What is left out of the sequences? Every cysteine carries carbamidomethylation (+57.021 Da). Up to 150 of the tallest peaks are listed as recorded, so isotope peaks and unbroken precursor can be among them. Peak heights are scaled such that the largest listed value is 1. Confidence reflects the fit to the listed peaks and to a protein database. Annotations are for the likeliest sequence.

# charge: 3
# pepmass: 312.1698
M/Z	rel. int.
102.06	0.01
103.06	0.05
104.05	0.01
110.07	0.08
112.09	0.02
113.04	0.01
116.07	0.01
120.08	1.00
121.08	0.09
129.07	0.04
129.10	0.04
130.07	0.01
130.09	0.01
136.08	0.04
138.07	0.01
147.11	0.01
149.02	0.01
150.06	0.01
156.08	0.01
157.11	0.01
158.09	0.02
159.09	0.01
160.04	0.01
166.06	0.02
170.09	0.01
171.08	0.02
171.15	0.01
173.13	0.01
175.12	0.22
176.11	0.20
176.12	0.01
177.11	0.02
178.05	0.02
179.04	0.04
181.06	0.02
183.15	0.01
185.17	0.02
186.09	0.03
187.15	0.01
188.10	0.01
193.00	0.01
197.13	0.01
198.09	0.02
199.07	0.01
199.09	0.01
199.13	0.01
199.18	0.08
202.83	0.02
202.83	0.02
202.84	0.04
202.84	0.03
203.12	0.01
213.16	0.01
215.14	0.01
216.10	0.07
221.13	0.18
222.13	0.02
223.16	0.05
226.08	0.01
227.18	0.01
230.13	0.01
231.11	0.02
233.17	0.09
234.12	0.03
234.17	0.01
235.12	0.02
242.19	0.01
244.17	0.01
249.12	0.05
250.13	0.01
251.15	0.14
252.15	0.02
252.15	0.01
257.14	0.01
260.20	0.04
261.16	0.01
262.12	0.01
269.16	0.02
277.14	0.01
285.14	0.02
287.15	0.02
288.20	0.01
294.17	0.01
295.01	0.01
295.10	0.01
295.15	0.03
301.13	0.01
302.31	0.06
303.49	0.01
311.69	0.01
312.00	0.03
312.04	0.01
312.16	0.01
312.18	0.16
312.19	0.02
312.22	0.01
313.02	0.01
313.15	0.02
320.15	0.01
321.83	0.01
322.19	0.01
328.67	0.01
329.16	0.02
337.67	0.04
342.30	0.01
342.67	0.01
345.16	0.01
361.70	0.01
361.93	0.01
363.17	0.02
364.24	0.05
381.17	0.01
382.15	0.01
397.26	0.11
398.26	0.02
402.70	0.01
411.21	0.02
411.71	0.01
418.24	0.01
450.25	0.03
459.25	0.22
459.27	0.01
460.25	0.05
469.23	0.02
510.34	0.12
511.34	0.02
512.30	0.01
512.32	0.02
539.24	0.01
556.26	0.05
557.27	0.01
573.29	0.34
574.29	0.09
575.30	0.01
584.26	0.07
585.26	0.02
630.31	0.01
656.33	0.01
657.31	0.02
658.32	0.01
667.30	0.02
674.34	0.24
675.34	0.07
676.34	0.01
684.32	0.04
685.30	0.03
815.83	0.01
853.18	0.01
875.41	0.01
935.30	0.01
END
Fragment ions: [(175.12, "y1"), (459.25, "y3"), (230.13, "y3++"), (573.29, "y4"), (287.15, "y4++"), (674.34, "y5"), (337.67, "y5++"), (411.21, "y6++"), (261.16, "b2"), (157.11, "y1-H2O"), (158.09, "y1-NH3"), (294.17, "y2-H2O"), (295.15, "y2-NH3"), (556.26, "y4-NH3"), (656.33, "y5-H2O"), (657.31, "y5-NH3"), (328.67, "y5-H2O++"), (329.16, "y5-NH3++"), (233.17, "a2"), (188.10, "int. TN-CO"), (198.09, "int. TN-H2O"), (216.10, "int. TN"), (221.13, "int. FT-CO"), (231.11, "int. FT-H2O"), (234.12, "int. NF-CO"), (249.12, "int. FT"), (257.14, "int. FH-CO"), (262.12, "int. NF"), (285.14, "int. FH"), (345.16, "int. FTN-H2O"), (363.17, "int. FTN"), (110.07, "imm H"), (112.09, "imm R-NH3"), (120.08, "imm F"), (121.08, "imm F isotope"), (176.12, "y1 isotope"), (222.13, "int. FT-CO isotope"), (234.17, "a2 isotope"), (250.13, "int. FT isotope"), (411.71, "y6++ isotope"), (460.25, "y3 isotope"), (557.27, "y4-NH3 isotope"), (574.29, "y4 isotope"), (575.30, "y4 2nd isotope"), (658.32, "y5-NH3 isotope"), (675.34, "y5 isotope"), (676.34, "y5 2nd isotope")]
Peptide matches: {"IFTNFHR": "50%", "LFTNFHR": "50%"}
These differ only by I and L, which have the same mass.
Observed mass: 933.488 Da

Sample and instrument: The sample was prepared from Bos taurus. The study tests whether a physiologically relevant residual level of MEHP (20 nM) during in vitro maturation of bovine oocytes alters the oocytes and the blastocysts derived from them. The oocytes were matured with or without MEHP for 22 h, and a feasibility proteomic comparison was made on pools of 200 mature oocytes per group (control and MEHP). Recorded for this sample: material: in vitro matured oocytes (pool of 200). Protease for the digest: trypsin. MS/MS acquired on Q Exactive.